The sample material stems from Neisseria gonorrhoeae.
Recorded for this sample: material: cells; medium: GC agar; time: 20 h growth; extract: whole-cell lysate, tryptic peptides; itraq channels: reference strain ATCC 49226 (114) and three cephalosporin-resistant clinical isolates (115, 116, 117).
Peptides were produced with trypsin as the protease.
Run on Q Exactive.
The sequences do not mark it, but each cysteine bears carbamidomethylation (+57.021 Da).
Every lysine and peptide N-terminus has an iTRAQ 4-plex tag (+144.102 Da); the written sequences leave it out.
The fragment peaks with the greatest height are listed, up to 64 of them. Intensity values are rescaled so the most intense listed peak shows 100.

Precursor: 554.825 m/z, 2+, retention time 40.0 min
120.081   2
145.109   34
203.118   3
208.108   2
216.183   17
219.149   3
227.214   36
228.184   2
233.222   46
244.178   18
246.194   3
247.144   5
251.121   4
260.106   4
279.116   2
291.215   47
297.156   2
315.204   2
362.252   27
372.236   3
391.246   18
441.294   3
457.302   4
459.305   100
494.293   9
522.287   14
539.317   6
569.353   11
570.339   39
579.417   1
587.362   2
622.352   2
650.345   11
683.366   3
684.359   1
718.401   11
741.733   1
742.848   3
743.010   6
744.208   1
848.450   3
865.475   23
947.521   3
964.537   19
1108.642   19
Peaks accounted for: 291.22 (y1+); 362.25 (y2+); 459.31 (y3+); 587.36 (y4+); 718.40 (y5+); 865.48 (y6+); 244.18 (b1+); 391.25 (b2+); 522.29 (b3+); 650.35 (b4+); 441.29 (y3-H2O+); 569.35 (y4-H2O+); 570.34 (y4-NH3+); 848.45 (y6-NH3+); 216.18 (a1+); 494.29 (a3+); 622.35 (a4+); 1108.64 (precursor+); 251.12 (int(FM-CO)); 260.11 (int(MQ)); 279.12 (int(FM)); 297.16 (int(QPA)); 120.08 (imm. F); 145.11 (whole tag)
Best match: VFMQPAK
P(correct): 99%
Formula: C46[13C]6H85N11[15N]2O11S
Intensity explained: 74%
Bond coverage: 6 of 6
Source protein: Small ribosomal subunit protein uS5 (rpsE, Q5F5U4)
Protein's organism: Neisseria gonorrhoeae
Order not fixed by the main ion series: none